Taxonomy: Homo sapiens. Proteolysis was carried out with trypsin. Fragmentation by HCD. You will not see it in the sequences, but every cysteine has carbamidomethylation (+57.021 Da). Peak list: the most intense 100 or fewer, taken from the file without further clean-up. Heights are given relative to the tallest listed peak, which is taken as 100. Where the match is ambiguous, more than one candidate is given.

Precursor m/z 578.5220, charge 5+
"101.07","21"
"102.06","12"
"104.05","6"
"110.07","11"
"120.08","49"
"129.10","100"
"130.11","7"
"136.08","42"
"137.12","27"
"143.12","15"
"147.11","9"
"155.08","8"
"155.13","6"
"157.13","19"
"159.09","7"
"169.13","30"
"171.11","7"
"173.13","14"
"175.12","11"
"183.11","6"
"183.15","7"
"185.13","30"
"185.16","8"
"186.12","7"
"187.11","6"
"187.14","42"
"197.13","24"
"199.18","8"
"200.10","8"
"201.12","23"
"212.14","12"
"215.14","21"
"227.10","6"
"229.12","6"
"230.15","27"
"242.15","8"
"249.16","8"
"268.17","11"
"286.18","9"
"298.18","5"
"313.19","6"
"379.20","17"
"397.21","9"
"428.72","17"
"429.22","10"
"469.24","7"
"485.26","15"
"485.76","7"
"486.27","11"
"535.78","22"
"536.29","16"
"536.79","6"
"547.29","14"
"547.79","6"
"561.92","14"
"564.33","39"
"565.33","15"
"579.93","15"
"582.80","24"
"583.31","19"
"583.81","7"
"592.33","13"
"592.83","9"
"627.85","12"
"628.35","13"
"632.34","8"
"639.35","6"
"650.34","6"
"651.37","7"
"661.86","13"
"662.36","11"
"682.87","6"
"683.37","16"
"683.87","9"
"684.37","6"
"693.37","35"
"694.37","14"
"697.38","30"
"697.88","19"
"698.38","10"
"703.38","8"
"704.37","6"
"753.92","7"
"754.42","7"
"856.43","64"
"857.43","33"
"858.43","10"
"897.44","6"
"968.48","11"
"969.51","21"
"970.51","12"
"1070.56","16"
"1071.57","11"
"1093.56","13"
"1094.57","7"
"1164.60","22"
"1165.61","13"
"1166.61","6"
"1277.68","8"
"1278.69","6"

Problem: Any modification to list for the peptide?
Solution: No, none to report.

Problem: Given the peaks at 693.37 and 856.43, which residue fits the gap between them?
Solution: The difference is 163.06, which corresponds to tyrosine (Y), residue mass 163.06.

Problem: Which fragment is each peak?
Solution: imm Q (101.07), imm E (102.06), imm F (120.08), imm Y (136.08), y1 (175.12), b2-H2O (212.14), b2 (230.15), int ALT-H2O (268.17), int ALT (286.18), int PVT (298.18), int ALQ (313.19), y3 (379.20), y7 2+ (428.72), y7 2+ isotope (429.22), int PVTGN (469.24), y8 2+ (485.26), y8 2+ isotope (485.76), y9 2+ (535.78), y9 2+ isotope (536.29), y9 2+ 2nd isotope (536.79), y5 (564.33), y5 isotope (565.33), y10 2+ (592.33), y10 2+ isotope (592.83), y11 2+ (627.85), y11 2+ isotope (628.35), b12 2+ (661.86), b12 2+ isotope (662.36), y12-H2O 2+ (682.87), y6 (693.37), y6 isotope (694.37), b13 2+ (697.38), b13 2+ isotope (697.88), b13 2+ 2nd isotope (698.38), b14 2+ (753.92), b14 2+ isotope (754.42), y7 (856.43), y7 isotope (857.43), y7 2nd isotope (858.43), y8 (969.51), y8 isotope (970.51), y9 (1070.56), y9 isotope (1071.57)

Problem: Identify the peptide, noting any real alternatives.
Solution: TKPVTGNLRPEEALQALTIYEGKFGR, 0.99

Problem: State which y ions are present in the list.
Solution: y1, y3, y5, y6, y7, y8, y9, y10 and y11.

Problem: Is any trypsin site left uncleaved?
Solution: Uncut after K23; total 1.